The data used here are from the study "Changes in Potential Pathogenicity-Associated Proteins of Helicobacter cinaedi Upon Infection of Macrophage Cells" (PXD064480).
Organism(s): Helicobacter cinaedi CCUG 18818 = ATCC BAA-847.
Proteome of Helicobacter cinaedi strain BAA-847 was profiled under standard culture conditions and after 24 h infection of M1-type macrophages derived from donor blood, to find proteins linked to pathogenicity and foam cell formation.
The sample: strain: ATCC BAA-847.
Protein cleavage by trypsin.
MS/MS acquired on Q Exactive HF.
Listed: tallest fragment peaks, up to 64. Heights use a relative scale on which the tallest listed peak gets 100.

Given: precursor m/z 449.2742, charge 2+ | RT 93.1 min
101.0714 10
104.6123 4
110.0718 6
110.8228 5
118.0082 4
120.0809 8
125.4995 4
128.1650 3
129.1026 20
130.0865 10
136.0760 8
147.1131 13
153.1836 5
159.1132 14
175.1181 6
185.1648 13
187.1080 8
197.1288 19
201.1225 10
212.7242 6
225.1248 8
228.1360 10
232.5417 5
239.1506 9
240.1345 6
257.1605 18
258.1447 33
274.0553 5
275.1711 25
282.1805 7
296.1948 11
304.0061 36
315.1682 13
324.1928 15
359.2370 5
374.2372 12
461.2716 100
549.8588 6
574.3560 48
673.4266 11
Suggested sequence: (pyro)-QLVISVQK - 0.99
Modifications: cyclisation to pyroglutamate on the N-terminus | Chemical formula: C41H72N10O12 | Theoretical neutral mass: 896.5331 Da | Share of listed intensity explained: 73% | Cleavages seen: 6 of 7 | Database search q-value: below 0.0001 | Protein match: Beta-ketoacyl-[acyl-carrier-protein] synthase III (fabH, A0AAI8QI15) | Protein positions: 283-290 | Precursor neutral mass: 896.534 Da | Order taken from the database: Q1-L2
Marked peaks:
- y4, 461.2716
- y5, 574.3560
- y2-NH3, 258.1447
- y2, 275.1711
- y1-H2O, 129.1026
- a2, 197.1288
- y2-H2O, 257.1605
- b3, 324.1928
- int SV-CO, 159.1132
- int SVQ, 315.1682
- y1, 147.1131
- y3, 374.2372
- y6, 673.4266
- a3, 296.1948
- y1-NH3, 130.0865
- int IS, 201.1225
- immonium Q, 101.0714
- int VQ, 228.1360
- int SV, 187.1080
- b2, 225.1248